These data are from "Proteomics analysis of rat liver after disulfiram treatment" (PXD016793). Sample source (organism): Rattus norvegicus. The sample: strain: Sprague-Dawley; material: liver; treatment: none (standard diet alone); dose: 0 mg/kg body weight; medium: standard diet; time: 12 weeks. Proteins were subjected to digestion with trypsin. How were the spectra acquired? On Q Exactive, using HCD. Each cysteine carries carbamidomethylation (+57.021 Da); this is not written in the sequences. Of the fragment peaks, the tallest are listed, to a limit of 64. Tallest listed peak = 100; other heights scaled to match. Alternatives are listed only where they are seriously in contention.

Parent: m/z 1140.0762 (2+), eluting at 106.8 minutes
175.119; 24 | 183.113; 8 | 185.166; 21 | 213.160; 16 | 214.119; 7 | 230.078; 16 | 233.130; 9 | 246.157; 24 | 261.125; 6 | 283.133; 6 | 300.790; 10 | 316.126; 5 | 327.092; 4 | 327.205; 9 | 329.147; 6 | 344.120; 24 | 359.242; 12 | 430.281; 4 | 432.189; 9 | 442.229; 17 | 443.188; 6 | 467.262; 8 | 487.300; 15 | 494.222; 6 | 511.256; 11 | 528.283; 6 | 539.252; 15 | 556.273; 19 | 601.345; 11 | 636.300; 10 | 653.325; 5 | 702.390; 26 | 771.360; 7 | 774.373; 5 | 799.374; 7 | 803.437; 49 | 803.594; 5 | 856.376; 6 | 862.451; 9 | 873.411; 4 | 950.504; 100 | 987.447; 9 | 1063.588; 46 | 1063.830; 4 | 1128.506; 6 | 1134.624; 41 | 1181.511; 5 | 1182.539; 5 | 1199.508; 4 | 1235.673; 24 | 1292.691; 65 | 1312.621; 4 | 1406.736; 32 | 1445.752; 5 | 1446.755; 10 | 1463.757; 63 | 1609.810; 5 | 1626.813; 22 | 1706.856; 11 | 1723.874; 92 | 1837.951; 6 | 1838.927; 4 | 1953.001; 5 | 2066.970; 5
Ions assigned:
175.119 y1 +R
246.157 y2 +A
359.242 y3 +I
430.281 y4 +A
487.300 y5 +G
601.345 y6 +N
702.390 y7 +T
803.437 y8 +T
950.504 y9 +F
1063.588 y10 +I
1134.624 y11 +A
1235.673 y12 +T
1292.691 y13 +G
1406.736 y14 +N
1463.757 y15 +G
1626.813 y16 +Y
1723.874 y17 +P
862.451 y17(2+)
2066.970 y20 +NDN
213.160 b2 +IV
327.205 b3 +N
442.229 b4 +D
556.273 b5 +N
653.325 b6 +P
873.411 b8 +YG
987.447 b9 +N
1445.752 y15-H2O
1609.810 y16-NH3
1706.856 y17-NH3
539.252 b5-NH3
636.300 b6-NH3
856.376 b8-NH3
1128.506 b11-NH3
1312.621 b13-NH3
185.166 a2
214.119 int VN
230.078 int ND
233.130 int PY-CO
261.125 int PY
329.147 int VND
344.120 int NDN
432.189 int NPYG
443.188 int VNDN
ID: IVNDNPYGNGTAIFTTNGAIAR, probability 0.99
Modified residues: none
Chemical formula: C99H155N29O33
Theoretical neutral mass: 2278.1342 Da
Precursor mass error: +1.6 ppm
Source protein: Methylmalonate-semialdehyde/malonate-semialdehyde dehydrogenase [acylating], mitochondrial (Aldh6a1, Q02253)
Residues: 437-458
Taxon: Rattus norvegicus
Observed mass: 2278.138 Da